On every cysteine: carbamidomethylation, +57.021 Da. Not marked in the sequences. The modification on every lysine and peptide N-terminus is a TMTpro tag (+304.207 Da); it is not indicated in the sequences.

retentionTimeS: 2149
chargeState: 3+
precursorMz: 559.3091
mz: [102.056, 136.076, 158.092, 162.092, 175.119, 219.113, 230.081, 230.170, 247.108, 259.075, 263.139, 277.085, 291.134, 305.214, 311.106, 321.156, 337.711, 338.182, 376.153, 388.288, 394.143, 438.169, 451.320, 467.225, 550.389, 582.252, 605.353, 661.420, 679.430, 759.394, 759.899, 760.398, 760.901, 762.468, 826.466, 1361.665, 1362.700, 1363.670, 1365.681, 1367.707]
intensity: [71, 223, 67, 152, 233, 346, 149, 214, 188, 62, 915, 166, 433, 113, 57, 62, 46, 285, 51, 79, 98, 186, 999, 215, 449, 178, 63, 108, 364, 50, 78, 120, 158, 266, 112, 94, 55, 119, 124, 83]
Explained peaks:
| m/z | ion |
|---|---|
| 175.12 | y1 +R |
| 338.18 | y2 +Y |
| 467.23 | y3 +E |
| 582.25 | y4 +D |
| 605.35 | b5++ |
| 158.09 | y1-NH3 |
| 321.16 | y2-NH3 |
| 102.06 | immonium E |
| 136.08 | immonium Y |
| 305.21 | tag ion |
Call: EKIDDEYR
Confidence: very strong, 99%
Also possible: none
Mods: only the fixed ones
Chemical formula: C61[13C]14H120N14[15N]4O24
Monoisotopic mass: 1674.9074 Da
Backbone bonds with an ion: 4 of 7
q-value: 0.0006

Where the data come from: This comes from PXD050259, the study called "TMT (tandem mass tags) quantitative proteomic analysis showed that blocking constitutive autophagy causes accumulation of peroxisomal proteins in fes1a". This sample is of Arabidopsis thaliana origin. Proteins were proteolysed with trypsin. MS2 spectra: HCD, acquired on Q Exactive HF.